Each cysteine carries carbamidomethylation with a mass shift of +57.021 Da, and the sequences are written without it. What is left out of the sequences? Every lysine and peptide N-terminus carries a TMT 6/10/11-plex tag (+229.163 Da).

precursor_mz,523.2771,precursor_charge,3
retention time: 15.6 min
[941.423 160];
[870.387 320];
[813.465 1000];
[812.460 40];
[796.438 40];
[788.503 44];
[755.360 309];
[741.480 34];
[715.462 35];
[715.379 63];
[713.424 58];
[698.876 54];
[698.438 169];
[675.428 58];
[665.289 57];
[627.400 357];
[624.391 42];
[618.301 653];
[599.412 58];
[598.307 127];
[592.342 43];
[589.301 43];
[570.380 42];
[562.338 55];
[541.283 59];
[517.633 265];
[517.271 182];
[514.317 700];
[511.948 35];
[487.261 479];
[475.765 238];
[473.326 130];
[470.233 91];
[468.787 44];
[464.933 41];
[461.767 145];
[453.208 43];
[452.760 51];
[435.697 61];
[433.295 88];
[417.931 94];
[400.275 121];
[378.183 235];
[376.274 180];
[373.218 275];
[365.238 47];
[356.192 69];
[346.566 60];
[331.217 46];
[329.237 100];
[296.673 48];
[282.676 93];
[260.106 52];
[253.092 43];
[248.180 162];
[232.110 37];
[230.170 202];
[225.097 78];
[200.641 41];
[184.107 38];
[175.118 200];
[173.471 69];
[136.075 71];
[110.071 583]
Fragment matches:
- 175.12: y1 +R
- 373.22: y3 +PT
- 487.26: y4 +N
- 618.30: y5 +M
- 755.36: y6 +H
- 378.18: y6++
- 870.39: y7 +D
- 435.70: y7++
- 941.42: y8 +A
- 329.24: b1 +V
- 400.28: b2 +A
- 514.32: b3 +N
- 627.40: b4 +L
- 698.44: b5 +A
- 813.47: b6 +D
- 475.77: b7++ +H
- 541.28: b8++ +M
- 598.31: b9++ +N
- 356.19: y3-NH3
- 470.23: y4-NH3
- 796.44: b6-NH3
- 589.30: b9-H2O++
- 517.27: p-H2O+++
- 225.10: DH-CO internal
- 253.09: DH internal
- 110.07: immonium H
- 230.17: whole tag
Leading candidate: VANLADHMNPTR
Confidence in the match: 99%
Mods: only the fixed ones
Molecular formula: C63[13C]4H111N20[15N]O20S
Theoretical neutral mass: 1566.8140 Da
Precursor error: -2.9 ppm
Cleavages seen: 10 of 11
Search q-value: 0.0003
Organism: Chaetomium thermophilum
Observed mass: 1566.809 Da

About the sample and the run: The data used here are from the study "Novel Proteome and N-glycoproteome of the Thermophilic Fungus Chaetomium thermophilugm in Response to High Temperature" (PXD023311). Sample source (organism): Thermochaetoides thermophila. Conditions of this sample: strain: CGMCC 3.17990; material: mycelium; medium: CCM medium; time: 3 days growth; temperature: 30, 50 and 55 °C mixed in one TMT set; fraction: 12. Peptides were generated by digestion with trypsin. Tandem mass spectra were obtained on Q Exactive Plus by means of HCD fragmentation.